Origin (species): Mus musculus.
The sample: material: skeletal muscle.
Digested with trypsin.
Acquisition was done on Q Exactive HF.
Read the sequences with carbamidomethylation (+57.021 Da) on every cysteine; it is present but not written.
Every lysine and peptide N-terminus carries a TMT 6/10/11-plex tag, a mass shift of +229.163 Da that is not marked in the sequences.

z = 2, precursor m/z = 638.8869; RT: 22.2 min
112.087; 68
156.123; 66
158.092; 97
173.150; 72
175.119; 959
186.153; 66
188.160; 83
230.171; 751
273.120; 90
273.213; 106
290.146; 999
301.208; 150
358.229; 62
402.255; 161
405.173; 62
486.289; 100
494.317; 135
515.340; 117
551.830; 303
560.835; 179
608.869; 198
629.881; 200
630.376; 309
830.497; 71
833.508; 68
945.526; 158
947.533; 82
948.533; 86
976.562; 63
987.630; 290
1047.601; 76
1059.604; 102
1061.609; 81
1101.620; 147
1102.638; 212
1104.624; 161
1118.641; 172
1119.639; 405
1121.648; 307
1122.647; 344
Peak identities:
290.15,y2
175.12,y1
230.17,tag ion
630.38,parent-NH3^2
551.83,b6^2
987.63,b5
629.88,parent-H2O^2
402.26,b2
301.21,b1
494.32,b5^2
515.34,b3
273.21,a1
158.09,y1-NH3
273.12,y2-NH3
112.09,immonium R-NH3
976.56,y6
405.17,y3
Rank 1: ATLKDDR
Confidence in the match: confident, 99%
Other candidates: none found
Monoisotopic mass: 1275.7552 Da
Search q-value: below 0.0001
Source protein: Myomesin 2 (Myom2, Q14BI5)
Protein positions: 1200-1206
Protein's organism: Mus musculus
Observed mass: 1275.759 Da